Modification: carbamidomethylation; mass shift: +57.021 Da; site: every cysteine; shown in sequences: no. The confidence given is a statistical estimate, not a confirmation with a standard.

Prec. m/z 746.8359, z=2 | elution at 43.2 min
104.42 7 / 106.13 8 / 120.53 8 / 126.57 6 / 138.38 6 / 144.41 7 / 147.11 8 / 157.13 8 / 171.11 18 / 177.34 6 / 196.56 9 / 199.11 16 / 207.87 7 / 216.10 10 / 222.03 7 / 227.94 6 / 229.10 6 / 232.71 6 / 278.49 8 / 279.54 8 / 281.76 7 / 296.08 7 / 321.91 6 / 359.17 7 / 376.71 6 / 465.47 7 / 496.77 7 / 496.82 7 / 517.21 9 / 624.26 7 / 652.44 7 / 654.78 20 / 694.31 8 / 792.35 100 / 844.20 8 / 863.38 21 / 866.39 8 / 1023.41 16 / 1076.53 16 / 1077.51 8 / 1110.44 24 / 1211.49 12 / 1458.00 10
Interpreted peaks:
157.13: a2+
171.11: int PT-CO
199.11: int PT
517.21: int PTSCA
624.26: y5+
654.78: y12++
792.35: y7+
863.38: y8+
1023.41: y9+
1110.44: y10+
1211.49: y11+
Ranking:
1. ALPTSCAPAGTMCR, probability 99%
Modified residues: only the fixed ones; Mass error: -4.0 ppm; Backbone bonds with an ion: 7 of 13; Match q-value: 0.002; Precursor neutral mass: 1491.657 Da; Order not shown by the fragments: A1-L2, P8-A9, G10-R14

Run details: The specimen is from Sparus aurata. Proteins were subjected to digestion with trypsin. The measurements were made on Q Exactive.